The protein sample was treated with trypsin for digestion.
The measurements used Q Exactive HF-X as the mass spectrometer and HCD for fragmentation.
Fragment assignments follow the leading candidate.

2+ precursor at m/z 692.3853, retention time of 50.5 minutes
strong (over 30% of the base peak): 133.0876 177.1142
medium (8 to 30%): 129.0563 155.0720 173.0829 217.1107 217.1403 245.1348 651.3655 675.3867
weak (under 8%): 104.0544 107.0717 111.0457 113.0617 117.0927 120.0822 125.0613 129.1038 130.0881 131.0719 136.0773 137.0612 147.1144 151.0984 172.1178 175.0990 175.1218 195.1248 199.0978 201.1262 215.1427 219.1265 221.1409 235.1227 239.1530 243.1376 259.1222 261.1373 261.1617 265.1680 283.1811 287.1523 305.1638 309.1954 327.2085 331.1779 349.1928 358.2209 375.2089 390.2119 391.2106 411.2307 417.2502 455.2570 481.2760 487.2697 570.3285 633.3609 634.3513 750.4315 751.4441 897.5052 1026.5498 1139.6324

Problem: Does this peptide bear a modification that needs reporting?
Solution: No modifications to list.

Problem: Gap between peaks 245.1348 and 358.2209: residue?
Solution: Gap: 113.0861 | Match: leucine or isoleucine (L/I) | Residue mass: 113.0841

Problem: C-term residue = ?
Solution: K (lysine).

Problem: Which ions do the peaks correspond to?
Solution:
- y1 +K, 147.1144
- y2 +N, 261.1617
- y4 +GV, 417.2502
- y6 +PH, 651.3655
- y7 +V, 750.4315
- y8 +F, 897.5052
- y9 +E, 1026.5498
- y10 +L, 1139.6324
- b2 +ML, 245.1348
- b3 +L, 358.2209
- b4 +E, 487.2697
- y1-H2O, 129.1038
- y1-NH3, 130.0881
- a2, 217.1403
- immonium M, 104.0544
- immonium F, 120.0822

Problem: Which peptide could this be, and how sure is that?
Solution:
#1 MLLEFVPHGVNK	firm, 99%

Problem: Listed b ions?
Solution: b2, b3 and b4.

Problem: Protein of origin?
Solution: HAD family phosphatase (KII88_00405, A0AB35FWC4, Leuconostoc gelidum), residues 188 to 199.

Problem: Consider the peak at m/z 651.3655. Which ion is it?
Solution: That's y6 at m/z 651.3655, in other words the last 6 residues (PHGVNK), charge 1+.